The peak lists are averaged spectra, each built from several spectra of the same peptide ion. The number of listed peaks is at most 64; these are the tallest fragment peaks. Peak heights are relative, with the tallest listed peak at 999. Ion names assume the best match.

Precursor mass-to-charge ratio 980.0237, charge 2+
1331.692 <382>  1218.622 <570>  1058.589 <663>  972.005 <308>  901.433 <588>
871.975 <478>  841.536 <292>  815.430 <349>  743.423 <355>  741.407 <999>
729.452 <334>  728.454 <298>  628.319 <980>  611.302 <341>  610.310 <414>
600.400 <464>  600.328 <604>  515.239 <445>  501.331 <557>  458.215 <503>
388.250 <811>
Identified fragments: 388.250 = y3+; 501.331 = y4+; 600.400 = y5+; 728.454 = y6+; 841.536 = y7+; 1058.589 = y9+; 1218.622 = y10+; 1331.692 = y11+; 815.430 = y14++; 871.975 = y15++; 458.215 = b4+; 515.239 = b5+; 628.319 = b6+; 741.407 = b7+; 901.433 = b8+; 610.310 = b6-H2O+; 611.302 = b6-NH3+; 600.328 = a6+
First choice: SELQGLLC[Carbamidomethyl]GC[Carbamidomethyl]LQVIIQK
Posterior probability: 99%
Also possible: none
Modified residues: carbamidomethylation on C8 and carbamidomethylation on C10 | Calculated monoisotopic mass: 1958.0329 Da

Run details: Origin (species): Zea mays. The fragments were produced by CID.